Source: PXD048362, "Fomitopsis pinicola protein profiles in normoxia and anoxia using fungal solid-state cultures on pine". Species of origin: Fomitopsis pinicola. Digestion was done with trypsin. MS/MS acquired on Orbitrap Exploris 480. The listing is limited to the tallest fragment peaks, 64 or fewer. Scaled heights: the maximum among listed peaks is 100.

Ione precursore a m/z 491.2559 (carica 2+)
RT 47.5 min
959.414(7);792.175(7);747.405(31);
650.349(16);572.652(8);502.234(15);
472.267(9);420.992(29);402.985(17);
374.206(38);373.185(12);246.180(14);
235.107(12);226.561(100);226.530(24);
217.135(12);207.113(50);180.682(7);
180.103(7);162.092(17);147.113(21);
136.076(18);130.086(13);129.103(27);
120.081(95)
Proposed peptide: FSPFQEVK, 98%
Monoisotopic mass: 980.4967 Da; Mass error: +0.5 ppm; Matched intensity: 54%; Backbone bonds with an ion: 4 of 7; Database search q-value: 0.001
Peak assignments: 120.081 = F immonium, 129.103 = y1-H2O+, 130.086 = y1-NH3+, 147.113 = y1+, 207.113 = a2+, 235.107 = b2+, 246.180 = y2+, 373.185 = internal PFQ, 374.206 = y6++, 650.349 = y5+, 747.405 = y6+